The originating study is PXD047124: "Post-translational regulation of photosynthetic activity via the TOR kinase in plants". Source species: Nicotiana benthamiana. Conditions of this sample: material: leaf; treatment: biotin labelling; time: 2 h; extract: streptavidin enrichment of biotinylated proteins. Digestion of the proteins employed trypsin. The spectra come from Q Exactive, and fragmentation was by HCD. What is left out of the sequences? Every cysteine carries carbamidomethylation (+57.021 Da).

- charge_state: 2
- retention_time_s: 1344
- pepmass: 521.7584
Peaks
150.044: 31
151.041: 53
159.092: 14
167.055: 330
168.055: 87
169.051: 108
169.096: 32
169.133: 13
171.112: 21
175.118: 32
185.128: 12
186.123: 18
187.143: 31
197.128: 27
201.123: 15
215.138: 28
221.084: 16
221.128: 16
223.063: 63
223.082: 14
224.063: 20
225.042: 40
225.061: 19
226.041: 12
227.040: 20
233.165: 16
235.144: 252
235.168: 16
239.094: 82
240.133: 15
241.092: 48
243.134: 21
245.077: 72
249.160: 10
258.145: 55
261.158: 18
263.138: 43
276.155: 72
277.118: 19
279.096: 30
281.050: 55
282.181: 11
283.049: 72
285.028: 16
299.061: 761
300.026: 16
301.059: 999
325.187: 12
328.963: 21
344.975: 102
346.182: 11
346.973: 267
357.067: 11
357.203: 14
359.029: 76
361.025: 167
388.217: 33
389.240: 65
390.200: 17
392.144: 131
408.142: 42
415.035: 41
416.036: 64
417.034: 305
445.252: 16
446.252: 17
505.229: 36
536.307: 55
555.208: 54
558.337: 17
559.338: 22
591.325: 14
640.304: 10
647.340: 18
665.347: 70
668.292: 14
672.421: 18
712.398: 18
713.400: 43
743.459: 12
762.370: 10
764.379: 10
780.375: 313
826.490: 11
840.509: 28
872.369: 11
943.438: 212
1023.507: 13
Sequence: VYDEFIEK
ID confidence: moderate
Lower-ranked matches: VYDEFLEK (very weak)
Mass alone cannot separate the I and L versions.
Matched peaks, taking the likeliest candidate: y2 = 276.155; y3 = 389.240; y4 = 536.307; y5 = 665.347; y6 = 780.375; y7 = 943.438; b2 = 263.138; y2-H2O = 258.145; y5-H2O = 647.340; y6-H2O = 762.370; a2 = 235.144